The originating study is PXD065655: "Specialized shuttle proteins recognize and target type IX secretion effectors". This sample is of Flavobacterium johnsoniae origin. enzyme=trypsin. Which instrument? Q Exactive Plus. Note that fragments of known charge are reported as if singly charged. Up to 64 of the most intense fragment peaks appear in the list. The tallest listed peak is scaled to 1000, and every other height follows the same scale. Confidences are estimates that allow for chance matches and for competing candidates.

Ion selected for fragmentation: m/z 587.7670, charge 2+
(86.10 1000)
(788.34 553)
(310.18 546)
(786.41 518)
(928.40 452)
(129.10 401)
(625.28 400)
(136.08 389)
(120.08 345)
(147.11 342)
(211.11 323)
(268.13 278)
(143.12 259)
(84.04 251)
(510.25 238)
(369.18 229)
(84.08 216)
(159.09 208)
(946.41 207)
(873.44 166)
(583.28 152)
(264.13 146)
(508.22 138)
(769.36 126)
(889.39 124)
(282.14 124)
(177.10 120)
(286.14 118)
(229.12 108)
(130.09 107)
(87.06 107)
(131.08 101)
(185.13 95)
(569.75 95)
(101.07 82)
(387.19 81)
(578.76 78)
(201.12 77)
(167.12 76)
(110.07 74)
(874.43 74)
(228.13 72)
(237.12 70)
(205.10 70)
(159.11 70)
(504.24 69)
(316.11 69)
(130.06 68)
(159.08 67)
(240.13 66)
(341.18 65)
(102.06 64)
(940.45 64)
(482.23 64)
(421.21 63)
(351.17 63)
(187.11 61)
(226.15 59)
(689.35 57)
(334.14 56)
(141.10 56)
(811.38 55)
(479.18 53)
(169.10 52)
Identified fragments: 147.11 y1 +K; 310.18 y2 +Y; 510.25 y4 +AE; 625.28 y5 +D; 788.34 y6 +Y; 889.39 y7 +T; 946.41 y8 +G; 229.12 b2 +[+27.9949]-LS; 286.14 b3 +G; 387.19 b4 +T; 129.10 y1-18; 130.09 y1-17; 421.21 y3-18; 928.40 y8-18; 508.22 y9-18(2+); 211.11 b2-18; 268.13 b3-18; 369.18 b4-18; 201.12 a2; 578.76 precursor-18(2+); 131.08 internal-GT-28; 159.08 internal-GT; 316.11 internal-DAE; 479.18 internal-YDAE; 84.04 immonium E-18; 84.08 immonium K-17; 86.10 immonium L/I; 102.06 immonium E; 136.08 immonium Y
Peptide matches:
  [+27.9949]-LSGTYDAEYK - 0.80
  LS[+27.9949]GTYDAEYK - 0.05
Localization is not certain.